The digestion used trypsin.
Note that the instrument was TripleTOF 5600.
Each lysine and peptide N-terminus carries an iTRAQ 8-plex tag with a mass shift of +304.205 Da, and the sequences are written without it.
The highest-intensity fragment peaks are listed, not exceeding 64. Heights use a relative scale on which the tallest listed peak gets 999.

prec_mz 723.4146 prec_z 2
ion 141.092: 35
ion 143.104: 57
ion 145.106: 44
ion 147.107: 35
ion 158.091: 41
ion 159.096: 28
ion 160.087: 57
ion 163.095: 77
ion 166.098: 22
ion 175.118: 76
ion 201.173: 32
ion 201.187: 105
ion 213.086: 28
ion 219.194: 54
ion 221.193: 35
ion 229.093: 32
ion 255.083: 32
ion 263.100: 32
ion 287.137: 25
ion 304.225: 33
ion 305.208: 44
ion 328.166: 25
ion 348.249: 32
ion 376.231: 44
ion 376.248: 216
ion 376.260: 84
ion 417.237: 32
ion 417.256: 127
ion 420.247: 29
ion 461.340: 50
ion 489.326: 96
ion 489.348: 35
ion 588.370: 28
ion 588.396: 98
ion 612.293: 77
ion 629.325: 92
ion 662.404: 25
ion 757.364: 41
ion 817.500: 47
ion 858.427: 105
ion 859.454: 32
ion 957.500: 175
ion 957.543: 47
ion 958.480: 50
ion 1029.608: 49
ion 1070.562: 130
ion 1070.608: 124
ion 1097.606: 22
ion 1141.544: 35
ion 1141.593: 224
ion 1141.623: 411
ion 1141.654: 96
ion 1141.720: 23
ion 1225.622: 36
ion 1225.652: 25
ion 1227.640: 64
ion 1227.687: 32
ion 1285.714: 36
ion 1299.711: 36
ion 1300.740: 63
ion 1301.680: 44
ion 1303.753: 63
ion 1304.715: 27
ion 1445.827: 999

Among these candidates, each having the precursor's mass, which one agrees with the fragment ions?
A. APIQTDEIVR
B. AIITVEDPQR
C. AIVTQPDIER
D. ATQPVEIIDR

C fits best.

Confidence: 0.99
Fragment matches:
175.118	y1 +R
629.325	y5
858.427	y7 +TQ
957.500	y8 +V
376.248	b1 +A
489.326	b2 +I
588.396	b3 +V
817.500	b5 +TQ
1029.608	b7 +PD
158.091	y1-NH3
287.137	y2-NH3
612.293	y5-NH3
348.249	a1
461.340	a2
1445.827	prec